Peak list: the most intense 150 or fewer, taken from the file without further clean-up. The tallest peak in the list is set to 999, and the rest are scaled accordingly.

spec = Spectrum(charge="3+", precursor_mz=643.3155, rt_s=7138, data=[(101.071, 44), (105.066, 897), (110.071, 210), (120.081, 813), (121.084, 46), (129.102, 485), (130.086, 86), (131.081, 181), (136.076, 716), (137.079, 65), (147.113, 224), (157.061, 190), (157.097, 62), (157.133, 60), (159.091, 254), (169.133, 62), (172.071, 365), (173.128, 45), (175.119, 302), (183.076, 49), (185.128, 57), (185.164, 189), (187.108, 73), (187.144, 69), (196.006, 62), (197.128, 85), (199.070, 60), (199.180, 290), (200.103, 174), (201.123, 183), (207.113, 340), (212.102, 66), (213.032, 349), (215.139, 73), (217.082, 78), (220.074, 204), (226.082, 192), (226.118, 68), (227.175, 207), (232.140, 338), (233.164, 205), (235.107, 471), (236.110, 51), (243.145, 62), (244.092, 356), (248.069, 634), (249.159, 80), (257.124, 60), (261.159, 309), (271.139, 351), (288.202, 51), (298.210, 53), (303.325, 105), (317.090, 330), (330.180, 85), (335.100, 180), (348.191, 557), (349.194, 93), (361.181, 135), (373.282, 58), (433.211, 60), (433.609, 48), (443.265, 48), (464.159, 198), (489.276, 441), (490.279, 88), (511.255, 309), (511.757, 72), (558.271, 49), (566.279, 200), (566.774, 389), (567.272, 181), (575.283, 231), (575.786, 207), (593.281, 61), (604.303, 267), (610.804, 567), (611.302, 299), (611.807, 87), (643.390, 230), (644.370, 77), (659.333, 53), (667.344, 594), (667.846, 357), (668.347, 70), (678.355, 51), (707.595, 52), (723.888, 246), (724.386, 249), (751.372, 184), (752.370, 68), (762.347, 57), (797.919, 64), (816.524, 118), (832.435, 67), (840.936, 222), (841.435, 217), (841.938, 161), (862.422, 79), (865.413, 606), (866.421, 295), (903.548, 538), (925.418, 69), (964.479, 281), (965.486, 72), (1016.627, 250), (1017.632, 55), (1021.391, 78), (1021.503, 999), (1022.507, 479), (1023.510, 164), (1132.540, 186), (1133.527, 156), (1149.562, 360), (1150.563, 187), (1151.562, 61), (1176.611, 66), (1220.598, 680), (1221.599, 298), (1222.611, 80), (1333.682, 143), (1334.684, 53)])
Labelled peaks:
y1 175.119
y2 232.140
y3 361.181
y4 489.276
y5 604.303
y6 751.372
y7 865.413
y7 2+ 433.211
y8 964.479
y9 1021.503
y9 2+ 511.255
y10 1149.562
y10 2+ 575.283
y11 1220.598
y11 2+ 610.804
y12 1333.682
y12 2+ 667.344
y13 2+ 723.888
y15 2+ 840.936
b2 248.069
b3 335.100
y10-NH3 1132.540
y10-H2O 2+ 566.279
y10-NH3 2+ 566.774
b3-H2O 317.090
b4-H2O 464.159
a2 220.074
internal GV-CO 129.102
internal GV 157.097
internal LA-CO 157.133
internal LA 185.128
internal LL-CO 199.180
internal AQ 200.103
internal SF-CO 207.113
internal LL 227.175
internal FL-CO 233.164
internal SF 235.107
internal AQG 257.124
internal FL 261.159
internal GVN 271.139
internal LLA 298.210
internal SFL-H2O 330.180
internal SFL 348.191
imm(Q) 101.071
imm(F) 120.081
imm(F) isotope 121.084
internal SF isotope 236.110
internal SFL isotope 349.194
y4 isotope 490.279
y9 2+ isotope 511.757
y10-NH3 2+ isotope 567.272
y10 2+ isotope 575.786
y11 2+ isotope 611.302
y11 2+ 2nd isotope 611.807
y12 2+ isotope 667.846
y12 2+ 2nd isotope 668.347
y13 2+ isotope 724.386
y6 isotope 752.370
y15 2+ isotope 841.435
y15 2+ 2nd isotope 841.938
y7 isotope 866.421
y8 isotope 965.486
y9 isotope 1022.507
y9 2nd isotope 1023.510
y10 isotope 1150.563
y10 2nd isotope 1151.562
y11 isotope 1221.599
y11 2nd isotope 1222.611
y12 isotope 1334.684
Possible peptides:
#1 SC[Carbamidomethyl]SFLLAQGVNFDKEGR - almost certain, 99%
PTMs: carbamidomethylation on C2 | Molecular formula: C83H130N24O27S | Calculated monoisotopic mass: 1926.9258 Da | Mass error: -0.6 ppm | Share of listed intensity explained: 69% | Bond coverage: 15 of 16 | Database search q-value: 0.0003 | Observed mass: 1926.925 Da

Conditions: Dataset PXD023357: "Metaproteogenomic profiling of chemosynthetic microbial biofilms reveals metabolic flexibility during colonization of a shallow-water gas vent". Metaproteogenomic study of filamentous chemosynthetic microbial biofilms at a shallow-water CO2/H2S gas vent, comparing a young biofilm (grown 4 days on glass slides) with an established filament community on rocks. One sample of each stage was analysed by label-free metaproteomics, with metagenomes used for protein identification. Conditions of this sample: organism: microbial mat metagenome (Epsilon- and Gammaproteobacteria); material: filamentous microbial biofilm; setting: shallow-water marine gas vent, about 3 m depth; extract: total protein, Laemmli buffer and urea, in-gel trypsin digest; method: label-free nanoLC-MS/MS, C18, Q Exactive HF, data-dependent acquisition. Digested with trypsin.